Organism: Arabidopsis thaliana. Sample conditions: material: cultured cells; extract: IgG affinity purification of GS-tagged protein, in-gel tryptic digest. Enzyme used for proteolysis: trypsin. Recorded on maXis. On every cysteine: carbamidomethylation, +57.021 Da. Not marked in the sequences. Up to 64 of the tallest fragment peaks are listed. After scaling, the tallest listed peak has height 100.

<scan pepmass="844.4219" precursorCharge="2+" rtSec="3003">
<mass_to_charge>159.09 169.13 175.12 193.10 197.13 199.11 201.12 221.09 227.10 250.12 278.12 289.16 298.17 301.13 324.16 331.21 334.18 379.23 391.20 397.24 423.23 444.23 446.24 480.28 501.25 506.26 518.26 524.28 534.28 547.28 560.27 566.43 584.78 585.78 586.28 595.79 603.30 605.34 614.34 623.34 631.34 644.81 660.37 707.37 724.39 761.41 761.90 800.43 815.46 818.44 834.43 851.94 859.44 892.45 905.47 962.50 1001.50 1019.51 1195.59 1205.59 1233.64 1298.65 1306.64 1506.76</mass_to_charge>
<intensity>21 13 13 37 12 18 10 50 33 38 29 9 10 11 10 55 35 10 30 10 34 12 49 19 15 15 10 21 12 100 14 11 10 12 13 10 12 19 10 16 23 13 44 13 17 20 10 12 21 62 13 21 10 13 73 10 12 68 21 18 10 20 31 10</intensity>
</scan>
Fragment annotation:
y4	518.26
y5	631.34
y7	815.46
y8	962.50
b2	278.12
b3	391.20
b11	1298.65
a2	250.12
Rank 1: NYITYAM(+15.99)ALLQENK
Assignment confidence: good
Other candidates: none
Modifications: oxidation on M7; Mass error: +0.3 ppm; Bonds covered: 7 of 13; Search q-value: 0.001; Neutral mass: 1686.829 Da; Residues the ladder does not order: N1-Y2, T4-A6, A8-L9, E12-K14